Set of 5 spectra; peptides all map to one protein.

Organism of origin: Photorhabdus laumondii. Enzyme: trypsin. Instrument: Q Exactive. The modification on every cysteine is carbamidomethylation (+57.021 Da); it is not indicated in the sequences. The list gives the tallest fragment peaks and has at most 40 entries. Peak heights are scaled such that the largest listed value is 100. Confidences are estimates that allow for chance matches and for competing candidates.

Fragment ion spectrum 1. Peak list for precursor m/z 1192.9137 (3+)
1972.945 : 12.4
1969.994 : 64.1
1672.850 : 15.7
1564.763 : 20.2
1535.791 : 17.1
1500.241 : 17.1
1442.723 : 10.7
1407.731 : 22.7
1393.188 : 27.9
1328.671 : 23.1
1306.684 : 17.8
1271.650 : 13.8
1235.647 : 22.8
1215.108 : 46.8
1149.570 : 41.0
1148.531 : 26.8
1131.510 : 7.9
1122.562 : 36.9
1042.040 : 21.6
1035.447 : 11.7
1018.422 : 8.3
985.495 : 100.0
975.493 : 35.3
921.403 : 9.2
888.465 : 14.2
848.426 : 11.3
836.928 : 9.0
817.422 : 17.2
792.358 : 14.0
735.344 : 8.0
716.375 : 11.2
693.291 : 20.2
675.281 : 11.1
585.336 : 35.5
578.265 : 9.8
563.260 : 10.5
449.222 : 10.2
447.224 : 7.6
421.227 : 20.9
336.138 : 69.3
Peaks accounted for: 585.336 = y5, 716.375 = y6, 817.422 = y7, 888.465 = y8, 975.493 = y9, 1122.562 = y10, 1235.647 = y11, 1306.684 = y12, 1407.731 = y13, 1535.791 = y14, 1672.850 = y15, 836.928 = y15(2+), 1969.994 = y18, 985.495 = y18(2+), 1042.040 = y19(2+), 1215.108 = y22(2+), 1271.650 = y23(2+), 1328.671 = y24(2+), 1393.188 = y25(2+), 1442.723 = y26(2+), 1500.241 = y27(2+), 1564.763 = y28(2+), 336.138 = b3, 449.222 = b4, 578.265 = b5, 693.291 = b6, 792.358 = b7, 921.403 = b8, 1035.447 = b9, 1148.531 = b10, 675.281 = b6-H2O, 1018.422 = b9-NH3, 1131.510 = b10-NH3, 421.227 = a4, 447.224 = internal GFIE, 563.260 = internal PAEHQ
Putative peptide: MGFIEDVENIMSQIPAEHQTALFSATMPEAIR, probability 0.99

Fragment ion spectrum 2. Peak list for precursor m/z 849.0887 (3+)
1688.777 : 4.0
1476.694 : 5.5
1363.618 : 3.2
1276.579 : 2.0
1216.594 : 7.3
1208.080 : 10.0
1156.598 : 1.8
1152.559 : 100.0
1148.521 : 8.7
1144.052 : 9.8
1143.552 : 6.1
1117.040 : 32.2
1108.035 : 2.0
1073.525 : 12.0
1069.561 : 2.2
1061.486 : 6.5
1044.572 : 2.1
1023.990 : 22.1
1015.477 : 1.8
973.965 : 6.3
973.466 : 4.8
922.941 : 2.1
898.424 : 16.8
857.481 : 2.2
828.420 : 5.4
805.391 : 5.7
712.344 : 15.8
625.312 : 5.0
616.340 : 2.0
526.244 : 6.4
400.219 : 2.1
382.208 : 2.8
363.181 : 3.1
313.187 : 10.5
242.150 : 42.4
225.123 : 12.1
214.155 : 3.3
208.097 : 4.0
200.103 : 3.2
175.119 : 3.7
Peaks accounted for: 175.119 = y1, 363.181 = y3, 526.244 = y4, 625.312 = y5, 712.344 = y6, 898.424 = y7, 1061.486 = y8, 1148.521 = y9, 1276.579 = y10, 1363.618 = y11, 1476.694 = y12, 1688.777 = y14, 922.941 = y15(2+), 973.466 = y16(2+), 1023.990 = y17(2+), 1073.525 = y18(2+), 1117.040 = y19(2+), 1152.559 = y20(2+), 1216.594 = y21(2+), 242.150 = b2, 313.187 = b3, 400.219 = b4, 857.481 = b8, 1069.561 = b10, 1015.477 = y17-NH3(2+), 1108.035 = y19-H2O(2+), 1143.552 = y20-H2O(2+), 1144.052 = y20-NH3(2+), 1208.080 = y21-NH3(2+), 225.123 = b2-NH3, 382.208 = b4-H2O, 214.155 = a2, 200.103 = internal QA, 973.965 = y16(2+) isotope
Putative peptide: IQASVTTRPDISQSYWSVYGMR, probability 0.99

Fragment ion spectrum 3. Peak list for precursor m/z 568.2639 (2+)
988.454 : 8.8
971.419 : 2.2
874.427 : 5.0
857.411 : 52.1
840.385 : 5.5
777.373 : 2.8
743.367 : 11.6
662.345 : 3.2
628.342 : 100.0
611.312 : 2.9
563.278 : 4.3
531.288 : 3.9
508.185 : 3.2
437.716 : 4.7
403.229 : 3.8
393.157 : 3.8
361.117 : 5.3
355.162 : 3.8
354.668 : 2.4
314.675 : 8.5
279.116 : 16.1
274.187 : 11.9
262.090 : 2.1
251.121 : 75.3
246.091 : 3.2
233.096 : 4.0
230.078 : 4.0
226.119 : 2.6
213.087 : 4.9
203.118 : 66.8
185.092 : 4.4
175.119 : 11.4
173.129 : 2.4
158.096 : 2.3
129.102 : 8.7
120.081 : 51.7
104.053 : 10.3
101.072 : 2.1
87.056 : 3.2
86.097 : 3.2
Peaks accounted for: 175.119 = y1, 274.187 = y2, 403.229 = y3, 531.288 = y4, 628.342 = y5, 314.675 = y5(2+), 743.367 = y6, 857.411 = y7, 988.454 = y8, 279.116 = b2, 393.157 = b3, 508.185 = b4, 611.312 = y5-NH3, 840.385 = y7-NH3, 971.419 = y8-NH3, 251.121 = a2, 185.092 = internal DP-CO, 213.087 = internal DP, 226.119 = internal PQ, 230.078 = internal ND, 246.091 = internal MN, 355.162 = internal PQE, 361.117 = internal MND, 87.056 = immonium N, 101.072 = immonium Q, 104.053 = immonium M, 120.081 = immonium F
Putative peptide: FMNDPQEVR, probability 0.99

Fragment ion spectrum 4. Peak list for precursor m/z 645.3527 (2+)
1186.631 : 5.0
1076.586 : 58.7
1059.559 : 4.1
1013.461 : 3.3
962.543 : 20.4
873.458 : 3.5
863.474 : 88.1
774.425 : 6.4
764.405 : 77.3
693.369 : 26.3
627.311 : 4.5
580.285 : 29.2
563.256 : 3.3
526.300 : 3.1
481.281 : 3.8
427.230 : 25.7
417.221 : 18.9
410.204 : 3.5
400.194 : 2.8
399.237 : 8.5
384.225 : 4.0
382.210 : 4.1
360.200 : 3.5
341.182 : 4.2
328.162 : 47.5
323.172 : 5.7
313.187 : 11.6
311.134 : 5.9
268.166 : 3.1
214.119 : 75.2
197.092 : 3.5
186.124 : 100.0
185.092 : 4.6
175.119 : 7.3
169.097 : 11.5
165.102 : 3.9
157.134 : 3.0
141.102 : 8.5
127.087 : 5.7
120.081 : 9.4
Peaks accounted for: 175.119 = y1, 360.200 = y3, 417.221 = y4, 580.285 = y5, 693.369 = y6, 764.405 = y7, 863.474 = y8, 962.543 = y9, 1076.586 = y10, 214.119 = b2, 328.162 = b3, 427.230 = b4, 526.300 = b5, 400.194 = y4-NH3, 563.256 = y5-NH3, 1059.559 = y10-NH3, 197.092 = b2-NH3, 311.134 = b3-NH3, 410.204 = b4-NH3, 186.124 = a2, 399.237 = a4, 313.187 = internal VNV, 384.225 = internal NVVA
Putative peptide: NVNVVALYGGQR, probability 0.99

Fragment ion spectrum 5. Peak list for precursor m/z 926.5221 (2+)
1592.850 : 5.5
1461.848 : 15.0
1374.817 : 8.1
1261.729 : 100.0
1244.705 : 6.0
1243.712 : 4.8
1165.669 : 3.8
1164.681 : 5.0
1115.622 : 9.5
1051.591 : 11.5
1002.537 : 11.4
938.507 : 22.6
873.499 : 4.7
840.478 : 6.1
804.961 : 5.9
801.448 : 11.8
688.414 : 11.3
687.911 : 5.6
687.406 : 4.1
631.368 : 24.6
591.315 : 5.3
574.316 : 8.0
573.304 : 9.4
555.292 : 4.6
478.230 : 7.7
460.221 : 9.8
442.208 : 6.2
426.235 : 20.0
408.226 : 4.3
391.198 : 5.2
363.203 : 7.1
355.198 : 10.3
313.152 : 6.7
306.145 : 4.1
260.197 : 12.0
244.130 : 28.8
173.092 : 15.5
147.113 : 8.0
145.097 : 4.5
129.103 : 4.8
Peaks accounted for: 147.113 = y1, 260.197 = y2, 574.316 = y5, 687.406 = y6, 938.507 = y8, 1164.681 = y10, 1261.729 = y11, 631.368 = y11(2+), 1374.817 = y12, 687.911 = y12(2+), 1461.848 = y13, 804.961 = y14(2+), 840.478 = y15(2+), 173.092 = b2, 244.130 = b3, 391.198 = b4, 478.230 = b5, 591.315 = b6, 801.448 = b8, 1051.591 = b10, 1592.850 = b15, 129.103 = y1-H2O, 1243.712 = y11-H2O, 1244.705 = y11-NH3, 460.221 = b5-H2O, 573.304 = b6-H2O, 145.097 = a2, 363.203 = a4, 306.145 = internal AFS, 688.414 = internal PLLHNI, 1165.669 = y10 isotope
Putative peptide: TAAFSLPLLHNINAELK, probability 0.99

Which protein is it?
ATP-dependent RNA helicase DeaD (deaD, A0A6L9JST2).

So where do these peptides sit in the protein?
TAAFSLPLLHNINAELK (58-74), NVNVVALYGGQR (104-115), MGFIEDVENIMSQIPAEHQTALFSATMPEAIR (165-196), FMNDPQEVR (202-210), IQASVTTRPDISQSYWSVYGMR (211-232).

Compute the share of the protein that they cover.
92 of 639 residues; coverage 14%.